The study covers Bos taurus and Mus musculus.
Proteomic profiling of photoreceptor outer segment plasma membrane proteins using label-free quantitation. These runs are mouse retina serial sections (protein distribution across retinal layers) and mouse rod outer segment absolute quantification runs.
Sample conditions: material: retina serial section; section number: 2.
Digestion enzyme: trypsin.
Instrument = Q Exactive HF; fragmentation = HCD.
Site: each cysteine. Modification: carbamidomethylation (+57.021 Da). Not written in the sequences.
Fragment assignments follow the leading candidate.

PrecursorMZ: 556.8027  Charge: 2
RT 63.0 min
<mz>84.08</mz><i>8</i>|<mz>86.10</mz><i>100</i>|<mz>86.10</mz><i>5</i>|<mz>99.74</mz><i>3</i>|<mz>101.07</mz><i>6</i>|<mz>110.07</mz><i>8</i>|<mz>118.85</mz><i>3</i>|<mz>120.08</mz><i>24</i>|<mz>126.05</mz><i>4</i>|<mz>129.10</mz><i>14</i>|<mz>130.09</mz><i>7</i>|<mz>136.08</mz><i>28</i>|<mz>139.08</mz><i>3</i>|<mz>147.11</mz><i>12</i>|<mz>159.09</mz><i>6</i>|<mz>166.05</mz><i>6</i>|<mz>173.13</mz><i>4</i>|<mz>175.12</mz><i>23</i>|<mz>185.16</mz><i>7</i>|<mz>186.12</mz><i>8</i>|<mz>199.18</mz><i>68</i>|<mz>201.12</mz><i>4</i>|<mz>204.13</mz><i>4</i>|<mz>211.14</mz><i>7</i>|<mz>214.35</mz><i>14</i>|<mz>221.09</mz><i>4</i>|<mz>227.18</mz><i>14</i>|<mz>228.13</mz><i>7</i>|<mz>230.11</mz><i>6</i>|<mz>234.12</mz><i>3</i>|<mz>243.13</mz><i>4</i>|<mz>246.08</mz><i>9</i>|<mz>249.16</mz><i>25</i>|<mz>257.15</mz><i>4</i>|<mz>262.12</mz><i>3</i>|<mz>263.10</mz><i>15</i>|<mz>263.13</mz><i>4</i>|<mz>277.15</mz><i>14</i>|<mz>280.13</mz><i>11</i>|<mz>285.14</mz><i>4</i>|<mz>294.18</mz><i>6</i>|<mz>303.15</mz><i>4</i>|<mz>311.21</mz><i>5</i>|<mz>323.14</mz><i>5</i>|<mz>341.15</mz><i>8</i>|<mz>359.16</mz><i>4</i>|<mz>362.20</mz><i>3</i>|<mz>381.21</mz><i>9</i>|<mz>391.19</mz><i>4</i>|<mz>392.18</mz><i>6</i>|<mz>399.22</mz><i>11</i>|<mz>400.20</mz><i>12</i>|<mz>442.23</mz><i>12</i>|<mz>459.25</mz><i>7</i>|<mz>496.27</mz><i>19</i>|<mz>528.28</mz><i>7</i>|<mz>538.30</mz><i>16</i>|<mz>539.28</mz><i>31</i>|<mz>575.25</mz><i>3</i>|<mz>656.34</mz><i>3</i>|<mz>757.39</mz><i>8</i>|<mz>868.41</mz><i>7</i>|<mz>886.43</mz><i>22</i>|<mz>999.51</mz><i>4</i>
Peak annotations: 147.11 is y1, 294.18 is y2, 381.21 is y3, 528.28 is y4, 656.34 is y5, 757.39 is y6, 886.43 is y7, 999.51 is y8, 227.18 is b2, 129.10 is y1-H2O, 130.09 is y1-NH3, 277.15 is y2-NH3, 868.41 is y7-H2O, 199.18 is a2, 230.11 is internal TQ, 243.13 is internal IE, 341.15 is internal ETQ-H2O, 359.16 is internal ETQ, 84.08 is K-NH3 immonium, 86.10 is L/I immonium, 101.07 is Q immonium, 120.08 is F immonium
Best candidate: IIETQFSFK, 99%
Theoretical neutral mass: 1111.5914 Da; Precursor error: -0.5 ppm; Bonds covered: 8 of 8; Specificity: one end was not made by the enzyme; Order not fixed by the main ion series: none